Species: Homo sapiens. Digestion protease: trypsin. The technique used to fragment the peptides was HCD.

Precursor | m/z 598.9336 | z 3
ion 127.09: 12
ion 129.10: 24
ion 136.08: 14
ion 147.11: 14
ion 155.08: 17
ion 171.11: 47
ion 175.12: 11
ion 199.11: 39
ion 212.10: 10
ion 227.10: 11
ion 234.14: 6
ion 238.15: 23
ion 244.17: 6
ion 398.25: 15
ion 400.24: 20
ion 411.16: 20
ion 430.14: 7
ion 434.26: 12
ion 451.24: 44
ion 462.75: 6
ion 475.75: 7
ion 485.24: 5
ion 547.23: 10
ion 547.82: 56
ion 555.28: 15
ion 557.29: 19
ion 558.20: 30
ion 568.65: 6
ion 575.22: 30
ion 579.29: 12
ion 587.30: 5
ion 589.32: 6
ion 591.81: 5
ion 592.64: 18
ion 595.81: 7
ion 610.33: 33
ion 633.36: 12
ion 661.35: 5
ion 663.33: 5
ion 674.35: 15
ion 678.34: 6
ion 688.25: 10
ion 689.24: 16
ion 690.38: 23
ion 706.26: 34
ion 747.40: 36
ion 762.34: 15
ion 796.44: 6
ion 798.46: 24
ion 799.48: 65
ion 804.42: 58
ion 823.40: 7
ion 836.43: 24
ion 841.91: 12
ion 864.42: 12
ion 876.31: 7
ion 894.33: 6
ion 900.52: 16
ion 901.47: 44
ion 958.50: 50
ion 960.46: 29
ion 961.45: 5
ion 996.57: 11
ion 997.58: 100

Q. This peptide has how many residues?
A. The peptide is 20 residues long.

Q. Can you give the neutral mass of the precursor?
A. Computed: 1793.779 Da. Method: (m/z − 1.00728) × 3.

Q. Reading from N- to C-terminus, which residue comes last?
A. K, that is, lysine.

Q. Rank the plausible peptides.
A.
1. QQGGGM(ox)MMGPGGGGAASLSK, probability 90%

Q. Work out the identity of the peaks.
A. 129.10 = y1-H2O+, 147.11 = y1+, 212.10 = internal-GPG, 234.14 = y2+, 411.16 = b5-NH3+, 434.26 = y4+, 451.24 = y11++, 558.20 = b6-NH3+, 575.22 = b6+, 633.36 = y7+, 688.25 = b7-H2O+, 689.24 = b7-NH3+, 690.38 = y8+, 706.26 = b7+, 747.40 = y9+, 804.42 = y10+, 876.31 = b9-H2O+, 894.33 = b9+, 901.47 = y11+, 958.50 = y12+